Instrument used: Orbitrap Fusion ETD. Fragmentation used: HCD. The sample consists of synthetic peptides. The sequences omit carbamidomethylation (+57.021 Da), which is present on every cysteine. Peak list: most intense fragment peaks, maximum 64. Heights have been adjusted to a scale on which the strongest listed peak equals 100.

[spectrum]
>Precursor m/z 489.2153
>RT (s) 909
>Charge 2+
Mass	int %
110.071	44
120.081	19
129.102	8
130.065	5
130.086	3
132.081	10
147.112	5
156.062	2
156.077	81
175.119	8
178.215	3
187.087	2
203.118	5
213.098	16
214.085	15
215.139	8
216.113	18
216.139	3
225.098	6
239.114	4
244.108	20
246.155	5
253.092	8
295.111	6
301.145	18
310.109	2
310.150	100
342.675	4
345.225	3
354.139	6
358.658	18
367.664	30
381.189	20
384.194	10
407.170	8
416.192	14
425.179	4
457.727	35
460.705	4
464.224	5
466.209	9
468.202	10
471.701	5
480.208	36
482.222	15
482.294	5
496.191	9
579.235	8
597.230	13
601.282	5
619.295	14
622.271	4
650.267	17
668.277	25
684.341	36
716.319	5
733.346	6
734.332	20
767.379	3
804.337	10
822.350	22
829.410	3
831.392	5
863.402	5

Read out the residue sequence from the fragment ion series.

Precursor m/z = 489.2153, charge = 2+, neutral mass = 976.416 Da.

Reading the y ions from the C-terminus, with water plus a proton (19.018) as the start:
y1 156.077: +137.059 = H
y2 213.098: +57.021 = G
y3 310.150: +97.052 = P
y4 381.189: +71.039 = A
y6 619.295: +238.106 = perhaps H + T (order unknown)
Going from the last y ion to the whole peptide (MH+): 358.13 = residues left unassigned

b-ion ladder, read starting at the N-terminus, from a single proton (1.007):
b2 244.108: +243.101 = perhaps D + Q, or E + N, or G + W (order unknown)
b4 496.191: +252.083 = perhaps D + H (order unknown)
b6 668.277: +172.086 = perhaps A + T (order unknown)
b8 822.350: +154.073 = perhaps G + P (order unknown)
Remainder from the last b ion to MH+ minus water: 137.06 = H

Joining the ladders at b 244.108 and y 619.295: 115.03 = D
Joining the ladders at b 496.191 and y 619.295: 137.06 = H
Joining the ladders at b 496.191 and y 381.189: 101.05 = T

Reading, N- to C-terminus: (243.101 Da)DHTAPGH (unresolved stretches are given as masses).

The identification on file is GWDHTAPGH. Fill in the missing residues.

- GW: calculated 243.101, observed 243.101
The whole peptide comes to 976.415 Da, against 976.416 measured.

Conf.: 0.99
Fragment ions:
ion	m/z
H immonium	110.071
y1+	156.077
y2+	213.098
a2+	216.113
internal DH-CO	225.098
internal HT	239.114
b2+	244.108
internal DH	253.092
y6-H2O++	301.145
y3+	310.150
internal DHT	354.139
y7-H2O++	358.658
y7++	367.664
y4+	381.189
internal DHTA	425.179
y8++	460.705
y5-H2O+	464.224
a4+	468.202
precursor-H2O++	480.208
b4+	496.191
b5-H2O+	579.235
y6-H2O+	601.282
y6+	619.295
b6-H2O+	650.267
b6+	668.277
b8-H2O+	804.337
b8+	822.350